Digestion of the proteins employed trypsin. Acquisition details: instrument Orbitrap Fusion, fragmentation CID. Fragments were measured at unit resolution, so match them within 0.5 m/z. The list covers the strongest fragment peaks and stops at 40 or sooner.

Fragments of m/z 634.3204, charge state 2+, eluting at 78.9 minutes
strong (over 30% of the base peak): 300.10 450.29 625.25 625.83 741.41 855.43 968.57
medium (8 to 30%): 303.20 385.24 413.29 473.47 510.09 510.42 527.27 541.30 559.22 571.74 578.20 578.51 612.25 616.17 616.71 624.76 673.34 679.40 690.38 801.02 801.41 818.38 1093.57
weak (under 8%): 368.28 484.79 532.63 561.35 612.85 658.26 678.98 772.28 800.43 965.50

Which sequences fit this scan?
GELLNYQFQR
Confidence: 99%
Next best: none in contention

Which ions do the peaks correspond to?
300.10 b3, 303.20 y2, 385.24 a4, 413.29 b4, 450.29 y3, 484.79 y7++, 527.27 b5, 541.30 y8++, 561.35 y4-NH3, 578.20 y4, 625.25 parent-H2O++, 673.34 b6-NH3, 690.38 b6, 741.41 y5, 800.43 b7-H2O, 801.41 b7-NH3, 818.38 b7, 855.43 y6, 965.50 b8, 968.57 y7, 1093.57 b9

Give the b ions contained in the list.
b3, b4, b5, b6, b7, b8 and b9.

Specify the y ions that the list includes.
y2, y3, y4, y5, y6, y7 and y8.